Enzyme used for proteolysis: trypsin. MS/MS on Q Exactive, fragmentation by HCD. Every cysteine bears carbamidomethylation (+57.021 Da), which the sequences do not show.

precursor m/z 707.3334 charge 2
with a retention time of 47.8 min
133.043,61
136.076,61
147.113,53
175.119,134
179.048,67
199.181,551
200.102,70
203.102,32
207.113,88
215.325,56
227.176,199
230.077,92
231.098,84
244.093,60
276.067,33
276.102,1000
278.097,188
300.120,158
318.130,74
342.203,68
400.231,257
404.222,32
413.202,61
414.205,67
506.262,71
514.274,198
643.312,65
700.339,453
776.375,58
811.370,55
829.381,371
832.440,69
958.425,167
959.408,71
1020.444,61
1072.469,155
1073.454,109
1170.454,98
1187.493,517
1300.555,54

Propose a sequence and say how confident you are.
#1 LLDNEEGENPQR - almost certain

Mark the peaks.
175.12 is y1; 199.18 is a2; 227.18 is b2; 230.08 is internal DN; 244.09 is internal NE; 342.20 is b3; 400.23 is y3; 514.27 is y4; 643.31 is y5; 700.34 is y6; 811.37 is y7-H2O; 829.38 is y7; 958.43 is y8; 1072.47 is y9; 1187.49 is y10

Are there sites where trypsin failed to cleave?
None were missed.

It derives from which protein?
Mediator complex subunit 12 (MED12, A0A8V0Z691, Gallus gallus), residues 1309 to 1320.